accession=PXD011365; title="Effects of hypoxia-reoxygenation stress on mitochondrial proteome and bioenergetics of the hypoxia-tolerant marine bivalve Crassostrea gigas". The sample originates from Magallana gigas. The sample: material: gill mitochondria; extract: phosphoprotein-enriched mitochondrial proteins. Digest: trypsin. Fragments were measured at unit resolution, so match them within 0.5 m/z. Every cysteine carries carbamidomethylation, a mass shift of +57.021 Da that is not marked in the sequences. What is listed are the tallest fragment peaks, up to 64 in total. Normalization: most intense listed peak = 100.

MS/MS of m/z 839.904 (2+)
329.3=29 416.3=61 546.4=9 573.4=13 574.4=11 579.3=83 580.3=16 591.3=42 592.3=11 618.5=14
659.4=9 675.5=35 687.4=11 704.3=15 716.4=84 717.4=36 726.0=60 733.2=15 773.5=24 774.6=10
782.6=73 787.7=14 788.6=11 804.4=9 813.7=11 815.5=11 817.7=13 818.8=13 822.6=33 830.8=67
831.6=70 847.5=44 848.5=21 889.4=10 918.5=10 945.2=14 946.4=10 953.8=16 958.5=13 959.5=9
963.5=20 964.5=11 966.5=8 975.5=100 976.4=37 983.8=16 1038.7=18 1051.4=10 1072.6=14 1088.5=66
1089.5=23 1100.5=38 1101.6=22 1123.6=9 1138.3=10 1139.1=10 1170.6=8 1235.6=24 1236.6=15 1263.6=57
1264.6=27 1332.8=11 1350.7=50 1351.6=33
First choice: DLTNFIQMHYSPGR (high, 99%)
PTMs: none
Elemental formula: C74H111N21O22S
Calculated monoisotopic mass: 1677.7933 Da
Share of listed intensity explained: 73%
Cleavages seen: 11 of 13
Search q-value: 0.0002
Observed mass: 1677.793 Da
Peaks accounted for:
329.3	y3
416.3	y4
579.3	y5
580.3	y5+i
591.3	b5
592.3	b5+i
618.5	y10^2
675.5	y11^2
687.4	b6-17
704.3	b6
716.4	y6
717.4	y6+i
726.0	y12^2
782.6	y13^2
815.5	b7-17
830.8	p-18^2
847.5	y7
848.5	y7+i
963.5	b8
964.5	b8+i
975.5	y8
976.4	y8+i
1088.5	y9
1089.5	y9+i
1100.5	b9
1101.6	b9+i
1235.6	y10
1236.6	y10+i
1263.6	b10
1264.6	b10+i
1350.7	b11
1351.6	b11+i